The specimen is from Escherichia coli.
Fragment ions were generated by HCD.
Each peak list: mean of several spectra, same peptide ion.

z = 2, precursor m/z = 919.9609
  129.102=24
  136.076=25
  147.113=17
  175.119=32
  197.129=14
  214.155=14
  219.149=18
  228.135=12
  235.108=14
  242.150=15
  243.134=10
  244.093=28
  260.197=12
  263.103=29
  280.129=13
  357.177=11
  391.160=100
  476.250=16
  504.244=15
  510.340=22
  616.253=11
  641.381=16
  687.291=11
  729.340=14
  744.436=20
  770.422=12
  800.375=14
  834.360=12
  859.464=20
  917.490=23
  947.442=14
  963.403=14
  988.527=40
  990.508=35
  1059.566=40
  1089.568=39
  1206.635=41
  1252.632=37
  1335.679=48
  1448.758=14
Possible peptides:
  FDQIEFAAFEMHILK - 0.99
Formula: C87H127N19O23S; Theoretical neutral mass: 1837.9073 Da; Share of listed intensity explained: 63%
Ions assigned:
  129.102=24 "y1-H2O"
  136.076=25 "unknown"
  147.113=17 "y1"
  175.119=32 "unknown"
  197.129=14 "unknown"
  214.155=14 "internal QI-CO"
  219.149=18 "unknown"
  228.135=12 "unknown"
  235.108=14 "a2"
  242.150=15 "internal QI"
  243.134=10 "internal IE"
  244.093=28 "internal DQ"
  260.197=12 "y2"
  263.103=29 "b2"
  280.129=13 "unknown"
  357.177=11 "internal DQI"
  391.160=100 "b3"
  476.250=16 "a4"
  504.244=15 "b4"
  510.340=22 "y4"
  616.253=11 "unknown"
  641.381=16 "y5"
  687.291=11 "unknown"
  729.340=14 "unknown"
  744.436=20 "unknown"
  770.422=12 "y6"
  800.375=14 "unknown"
  834.360=12 "b7-NH3"
  859.464=20 "unknown"
  917.490=23 "y7"
  947.442=14 "unknown"
  963.403=14 "unknown"
  988.527=40 "y8"
  990.508=35 "unknown"
  1059.566=40 "y9"
  1089.568=39 "unknown"
  1206.635=41 "y10"
  1252.632=37 "unknown"
  1335.679=48 "y11"
  1448.758=14 "y12"